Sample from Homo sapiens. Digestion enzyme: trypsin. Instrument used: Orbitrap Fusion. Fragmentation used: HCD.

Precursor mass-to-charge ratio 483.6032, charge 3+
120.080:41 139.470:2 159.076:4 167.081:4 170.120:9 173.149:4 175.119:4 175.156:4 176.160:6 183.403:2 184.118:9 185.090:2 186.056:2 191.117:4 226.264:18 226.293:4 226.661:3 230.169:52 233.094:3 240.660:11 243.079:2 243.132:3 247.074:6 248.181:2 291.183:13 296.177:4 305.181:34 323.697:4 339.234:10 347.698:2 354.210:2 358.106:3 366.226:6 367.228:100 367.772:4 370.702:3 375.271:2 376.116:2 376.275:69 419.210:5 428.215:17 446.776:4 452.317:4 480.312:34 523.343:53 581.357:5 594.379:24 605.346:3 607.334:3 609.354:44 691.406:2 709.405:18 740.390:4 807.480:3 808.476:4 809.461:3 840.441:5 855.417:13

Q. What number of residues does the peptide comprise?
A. 8 amino acid residues.

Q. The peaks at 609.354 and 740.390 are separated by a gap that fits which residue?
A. Here the gap is 131.036, a match for methionine (M) with its residue mass of 131.040.

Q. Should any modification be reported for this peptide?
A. Yes. What should be reported: a TMT 6/10/11-plex tag on the N-terminus and a TMT 6/10/11-plex tag on K8.

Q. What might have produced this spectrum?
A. (tmt)-HLEMDAFK(tmt) - 99%

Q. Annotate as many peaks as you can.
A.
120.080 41 imm(F)
139.470 2 ?
159.076 4 ?
167.081 4 ?
170.120 9 ?
173.149 4 ?
175.119 4 ?
175.156 4 ?
176.160 6 ?
183.403 2 ?
184.118 9 b(1)^2
185.090 2 ?
186.056 2 ?
191.117 4 ?
226.264 18 ?
226.293 4 ?
226.661 3 ?
230.169 52 intact tag
233.094 3 ?
240.660 11 b(2)^2
243.079 2 ?
243.132 3 int LE
247.074 6 int MD
248.181 2 ?
291.183 13 ?
296.177 4 b(3)-H2O^2
305.181 34 b(3)^2
323.697 4 ?
339.234 10 a(1)
347.698 2 ?
354.210 2 ?
358.106 3 int EMD-H2O
366.226 6 ?
367.228 100 b(1)
367.772 4 ?
370.702 3 b(4)^2
375.271 2 ?
376.116 2 int EMD
376.275 69 y(1)
419.210 5 b(5)-H2O^2
428.215 17 b(5)^2
446.776 4 ?
452.317 4 a(2)
480.312 34 b(2)
523.343 53 y(2)
581.357 5 a(3)
594.379 24 y(3)
605.346 3 ?
607.334 3 ?
609.354 44 b(3)
691.406 2 ?
709.405 18 y(4)
740.390 4 b(4)
807.480 3 ?
808.476 4 ?
809.461 3 ?
840.441 5 y(5)
855.417 13 b(5)

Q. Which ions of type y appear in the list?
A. y1, y2, y3, y4 and y5.